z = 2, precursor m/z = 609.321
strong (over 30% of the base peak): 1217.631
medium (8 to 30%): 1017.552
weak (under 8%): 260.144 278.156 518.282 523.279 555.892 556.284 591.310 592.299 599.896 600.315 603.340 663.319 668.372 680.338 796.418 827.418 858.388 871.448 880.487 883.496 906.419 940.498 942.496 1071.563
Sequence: AEHK[hydroxyisobutyryl]QFLMK
How sure: strong
Alternative assignments: -
PTMs: hydroxyisobutyrylation on K4 | Theoretical neutral mass: 1216.6274 Da | Explained intensity: 18% | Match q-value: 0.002 | Organism: Mus musculus
Ion assignments:
260.14,y2-H2O
278.16,y2
600.32,parent-H2O(2+)
663.32,b5-NH3
680.34,b5
827.42,b6
880.49,y6
940.50,b7
1017.55,y7

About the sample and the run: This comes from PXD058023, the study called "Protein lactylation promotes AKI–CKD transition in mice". In terms of species, the sample is from Mus musculus. Sample conditions: material: kidney. Digestion was done with trypsin. The instrument in this experiment was timsTOF Pro. Fragment peaks have been charge-reduced to 1+ wherever their charge could be determined.